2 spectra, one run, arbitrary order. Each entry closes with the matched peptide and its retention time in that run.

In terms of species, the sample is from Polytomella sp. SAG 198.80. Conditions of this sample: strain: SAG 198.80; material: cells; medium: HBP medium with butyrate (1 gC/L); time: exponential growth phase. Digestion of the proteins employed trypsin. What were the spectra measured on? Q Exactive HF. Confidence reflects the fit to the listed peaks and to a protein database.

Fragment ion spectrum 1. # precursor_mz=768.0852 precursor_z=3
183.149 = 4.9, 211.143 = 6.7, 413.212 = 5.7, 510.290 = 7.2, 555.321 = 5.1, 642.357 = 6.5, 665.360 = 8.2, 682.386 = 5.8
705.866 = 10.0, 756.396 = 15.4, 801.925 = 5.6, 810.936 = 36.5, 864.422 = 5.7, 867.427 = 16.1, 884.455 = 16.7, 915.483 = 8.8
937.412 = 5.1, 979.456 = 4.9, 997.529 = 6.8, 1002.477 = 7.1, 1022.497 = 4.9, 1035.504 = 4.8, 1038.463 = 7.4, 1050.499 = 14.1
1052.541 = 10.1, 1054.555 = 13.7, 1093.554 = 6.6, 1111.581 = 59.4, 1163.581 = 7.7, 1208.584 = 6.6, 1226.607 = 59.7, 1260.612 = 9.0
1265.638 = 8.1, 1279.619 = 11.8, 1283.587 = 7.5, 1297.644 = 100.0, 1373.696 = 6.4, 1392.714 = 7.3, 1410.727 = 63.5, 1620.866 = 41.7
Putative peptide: VANQLGVPIIADGGIQNSGHITK
Match confidence: near certain, 99%
Matched peaks:
183.149	internal PI-CO
211.143	internal PI
413.212	b_4
510.290	internal PIIAD
555.321	y_5
642.357	y_6
665.360	b_7-NH3
682.386	b_7
705.866	y_14++
756.396	y_7
801.925	y_16-H2O++
810.936	y_16++
867.427	y_8-NH3
884.455	y_8
997.529	y_9
1054.555	y_10
1111.581	y_11
1226.607	y_12
1297.644	y_13
1392.714	y_14-H2O
1410.727	y_14
1620.866	y_16
Elution time: 32.4 minutes

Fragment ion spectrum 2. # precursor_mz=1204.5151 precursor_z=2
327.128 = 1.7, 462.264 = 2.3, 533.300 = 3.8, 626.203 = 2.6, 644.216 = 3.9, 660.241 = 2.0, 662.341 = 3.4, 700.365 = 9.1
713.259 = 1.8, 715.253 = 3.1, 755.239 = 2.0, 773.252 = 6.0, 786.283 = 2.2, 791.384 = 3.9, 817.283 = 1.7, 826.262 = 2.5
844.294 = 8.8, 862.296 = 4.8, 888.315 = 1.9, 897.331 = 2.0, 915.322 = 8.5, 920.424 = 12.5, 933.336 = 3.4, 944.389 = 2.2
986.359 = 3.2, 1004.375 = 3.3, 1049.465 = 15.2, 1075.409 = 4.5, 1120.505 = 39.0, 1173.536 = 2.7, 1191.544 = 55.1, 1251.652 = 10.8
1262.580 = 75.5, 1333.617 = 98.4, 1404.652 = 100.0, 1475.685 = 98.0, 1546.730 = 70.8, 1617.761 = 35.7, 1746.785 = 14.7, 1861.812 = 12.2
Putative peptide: ESGASDDEAAAAAAAAEEEEASLSR
Match confidence: near certain, 99%
Matched peaks:
327.128	b_4-H2O
462.264	y_4
533.300	y_5
644.216	b_7-H2O
662.341	y_6
773.252	b_8-H2O
791.384	y_7
844.294	b_9-H2O
862.296	b_9
915.322	b_10-H2O
920.424	y_8
933.336	b_10
986.359	b_11-H2O
1004.375	b_11
1049.465	y_9
1075.409	b_12
1120.505	y_10
1173.536	y_11-H2O
1191.544	y_11
1262.580	y_12
1333.617	y_13
1404.652	y_14
1475.685	y_15
1546.730	y_16
1617.761	y_17
1746.785	y_18
1861.812	y_19
Elution time: 36.8 minutes